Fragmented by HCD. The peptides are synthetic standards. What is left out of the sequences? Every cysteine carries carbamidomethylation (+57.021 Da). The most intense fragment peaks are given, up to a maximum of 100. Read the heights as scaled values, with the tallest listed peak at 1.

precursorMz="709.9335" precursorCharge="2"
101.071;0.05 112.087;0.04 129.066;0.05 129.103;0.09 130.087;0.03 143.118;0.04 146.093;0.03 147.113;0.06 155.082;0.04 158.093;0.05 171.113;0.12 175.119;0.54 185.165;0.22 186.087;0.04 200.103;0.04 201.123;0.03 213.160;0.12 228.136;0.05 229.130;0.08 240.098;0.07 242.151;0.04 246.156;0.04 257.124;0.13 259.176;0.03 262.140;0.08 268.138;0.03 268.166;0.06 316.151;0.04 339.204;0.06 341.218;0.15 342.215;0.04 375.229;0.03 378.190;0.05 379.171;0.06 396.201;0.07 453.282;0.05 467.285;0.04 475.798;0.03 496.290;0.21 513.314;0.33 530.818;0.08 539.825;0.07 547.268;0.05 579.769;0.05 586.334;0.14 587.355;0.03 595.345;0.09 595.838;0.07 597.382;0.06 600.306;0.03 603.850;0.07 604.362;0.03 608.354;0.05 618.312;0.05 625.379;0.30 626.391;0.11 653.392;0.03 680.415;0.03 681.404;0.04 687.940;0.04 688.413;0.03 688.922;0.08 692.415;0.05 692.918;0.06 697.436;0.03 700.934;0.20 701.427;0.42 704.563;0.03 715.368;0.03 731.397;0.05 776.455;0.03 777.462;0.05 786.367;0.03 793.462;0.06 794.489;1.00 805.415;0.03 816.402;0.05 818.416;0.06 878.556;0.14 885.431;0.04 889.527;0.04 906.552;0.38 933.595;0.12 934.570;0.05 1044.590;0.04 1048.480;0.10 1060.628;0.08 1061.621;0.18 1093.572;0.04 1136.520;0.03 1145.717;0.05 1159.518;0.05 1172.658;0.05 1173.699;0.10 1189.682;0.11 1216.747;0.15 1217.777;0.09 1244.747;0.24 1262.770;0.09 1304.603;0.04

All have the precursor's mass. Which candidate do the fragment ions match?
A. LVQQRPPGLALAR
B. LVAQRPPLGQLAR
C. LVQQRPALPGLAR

Candidate C, LVQQRPALPGLAR. Count the b and y ions that match: 16 for A, 10 for B and 19 for C.

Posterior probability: 0.99
Annotated peaks: immonium Q (101.071), immonium R-NH3 (112.087), GL-CO internal (143.118), PG internal (155.082), y1-NH3 (158.093), GL internal (171.113), y1 (175.119), a2 (185.165), b2 (213.160), VQ internal (228.136), y2-NH3 (229.130), GLA internal (242.151), y2 (246.156), QQ internal (257.124), LPG internal (268.166), ALPG internal (339.204), b3 (341.218), y3-NH3 (342.215), y9-NH3²⁺ (467.285), y9²⁺ (475.798), y5-NH3 (496.290), y5 (513.314), b10²⁺ (530.818), y10²⁺ (539.825), b11²⁺ (587.355), y11-NH3²⁺ (595.345), a5 (597.382), y11²⁺ (603.850), b5-NH3 (608.354), b5 (625.379), y12²⁺ (653.392), y7-NH3 (680.415), y7 (697.436), precursor-H2O²⁺ (700.934), precursor-NH3²⁺ (701.427), y8-NH3 (777.462), b7 (793.462), y8 (794.489), a8 (878.556), b8-NH3 (889.527), b8 (906.552), b10 (1060.628), y10-NH3 (1061.621), a11 (1145.717), b11 (1173.699), y11-NH3 (1189.682), a12 (1216.747), b12 (1244.747)